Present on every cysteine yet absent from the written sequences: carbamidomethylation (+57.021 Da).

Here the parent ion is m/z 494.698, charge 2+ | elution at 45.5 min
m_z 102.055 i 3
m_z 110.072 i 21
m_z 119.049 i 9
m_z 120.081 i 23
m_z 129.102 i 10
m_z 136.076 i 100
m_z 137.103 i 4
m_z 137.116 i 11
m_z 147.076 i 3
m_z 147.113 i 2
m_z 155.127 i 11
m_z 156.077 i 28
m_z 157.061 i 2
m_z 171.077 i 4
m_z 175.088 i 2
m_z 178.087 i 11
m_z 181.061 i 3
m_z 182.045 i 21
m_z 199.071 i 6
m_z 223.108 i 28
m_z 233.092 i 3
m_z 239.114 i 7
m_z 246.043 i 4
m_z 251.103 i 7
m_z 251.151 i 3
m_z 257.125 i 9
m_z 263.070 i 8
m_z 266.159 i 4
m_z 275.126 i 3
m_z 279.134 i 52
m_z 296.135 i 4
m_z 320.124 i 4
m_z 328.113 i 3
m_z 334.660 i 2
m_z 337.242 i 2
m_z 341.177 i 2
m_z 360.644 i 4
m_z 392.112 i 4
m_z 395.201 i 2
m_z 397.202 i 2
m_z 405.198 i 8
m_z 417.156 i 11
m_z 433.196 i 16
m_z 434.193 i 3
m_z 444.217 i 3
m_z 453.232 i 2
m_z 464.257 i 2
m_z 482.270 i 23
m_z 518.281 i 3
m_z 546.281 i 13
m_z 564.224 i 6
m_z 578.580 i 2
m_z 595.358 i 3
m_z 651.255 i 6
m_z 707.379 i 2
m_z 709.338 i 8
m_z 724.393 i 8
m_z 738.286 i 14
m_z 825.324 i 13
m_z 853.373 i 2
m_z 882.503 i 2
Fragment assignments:
- 156.077: y1
- 257.125: y2
- 417.156: y3
- 564.224: y4
- 651.255: y5
- 738.286: y6
- 825.324: y7
- 251.103: b2
- 239.114: y2-H2O
- 360.644: y6-H2O++
- 233.092: b2-H2O
- 320.124: b3-H2O
- 223.108: a2
- 110.072: imm H
- 120.081: imm F
- 136.076: imm Y
Hits:
1. YSSSFCTH, probability 99%
Modified residues: only the fixed ones; Theoretical neutral mass: 987.3756 Da; Bonds covered: 7 of 7; Taxon: Homo sapiens; Neutral mass: 987.381 Da

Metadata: Sampled organism(s): Homo sapiens. Fragmentation mode: HCD.